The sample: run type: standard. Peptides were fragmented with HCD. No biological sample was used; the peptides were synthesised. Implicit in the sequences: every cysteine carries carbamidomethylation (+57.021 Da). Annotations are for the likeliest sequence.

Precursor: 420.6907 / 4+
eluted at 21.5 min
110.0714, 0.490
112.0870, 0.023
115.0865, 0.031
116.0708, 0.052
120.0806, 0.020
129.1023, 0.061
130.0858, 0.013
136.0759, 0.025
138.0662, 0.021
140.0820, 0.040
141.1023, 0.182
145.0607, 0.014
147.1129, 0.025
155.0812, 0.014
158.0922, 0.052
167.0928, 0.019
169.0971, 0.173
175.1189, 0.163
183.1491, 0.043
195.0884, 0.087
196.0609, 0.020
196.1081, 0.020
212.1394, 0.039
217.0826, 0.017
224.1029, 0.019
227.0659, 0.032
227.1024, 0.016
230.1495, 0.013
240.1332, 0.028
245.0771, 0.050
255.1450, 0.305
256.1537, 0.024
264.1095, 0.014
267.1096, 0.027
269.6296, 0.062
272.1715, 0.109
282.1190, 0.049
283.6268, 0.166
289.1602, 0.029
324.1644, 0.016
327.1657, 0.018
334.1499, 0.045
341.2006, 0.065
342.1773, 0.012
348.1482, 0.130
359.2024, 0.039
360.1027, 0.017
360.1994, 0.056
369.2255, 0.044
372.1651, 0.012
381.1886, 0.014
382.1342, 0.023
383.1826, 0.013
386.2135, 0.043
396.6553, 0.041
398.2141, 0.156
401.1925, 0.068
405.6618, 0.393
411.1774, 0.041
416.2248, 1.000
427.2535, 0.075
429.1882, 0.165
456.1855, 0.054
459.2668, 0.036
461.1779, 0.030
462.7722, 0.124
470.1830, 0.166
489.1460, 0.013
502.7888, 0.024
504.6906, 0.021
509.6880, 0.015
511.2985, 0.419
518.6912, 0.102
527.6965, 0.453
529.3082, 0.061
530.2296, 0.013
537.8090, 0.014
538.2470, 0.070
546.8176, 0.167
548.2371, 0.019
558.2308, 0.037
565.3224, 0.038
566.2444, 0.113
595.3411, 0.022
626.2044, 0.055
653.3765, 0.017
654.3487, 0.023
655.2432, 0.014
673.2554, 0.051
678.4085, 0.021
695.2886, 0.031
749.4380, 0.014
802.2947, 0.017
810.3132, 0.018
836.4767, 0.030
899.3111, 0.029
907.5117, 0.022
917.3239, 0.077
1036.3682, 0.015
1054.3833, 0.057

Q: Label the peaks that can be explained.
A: {"imm. H": 110.0714, "imm. R-NH3": 112.0870, "imm. F": 120.0806, "internal GS": 145.0607, "y1-NH3": 158.0922, "a2": 167.0928, "y1": 175.1189, "b2": 195.0884, "internal ED-CO": 217.0826, "internal ED-H2O": 227.0659, "internal ED": 245.0771, "y2-NH3": 255.1450, "y5-H2O++": 256.1537, "b3-H2O": 264.1095, "internal HE": 267.1096, "y2": 272.1715, "b3": 282.1190, "b5++": 283.6268, "y3-NH3": 342.1773, "b6++": 348.1482, "y3": 359.2024, "internal DED": 360.1027, "internal SFH": 372.1651, "internal HED": 382.1342, "b7-H2O++": 396.6553, "y4-H2O": 398.2141, "a4": 401.1925, "b7++": 405.6618, "b4-H2O": 411.1774, "y4": 416.2248, "b4": 429.1882, "b8-H2O++": 461.1779, "b8++": 470.1830, "internal EDED": 489.1460, "y5-H2O": 511.2985, "b9-H2O++": 518.6912, "b9++": 527.6965, "y5": 529.3082, "b5-H2O": 548.2371, "b5": 566.2444, "b6": 695.2886, "b7": 810.3132, "b9-H2O": 1036.3682, "b9": 1054.3833}

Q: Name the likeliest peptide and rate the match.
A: HGSFHEDEDPIGSPR (0.99)

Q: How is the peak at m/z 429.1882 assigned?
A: The ion b4 gives the peak at m/z 429.1882; it corresponds to the first 4 residues (HGSF), charge 1+.

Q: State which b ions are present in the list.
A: b2, b3, b4, b5, b6, b7, b8 and b9.

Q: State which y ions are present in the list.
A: y1, y2, y3, y4 and y5.

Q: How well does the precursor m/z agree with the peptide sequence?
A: The m/z should be 420.6907 in theory, so the error is +0.1 ppm.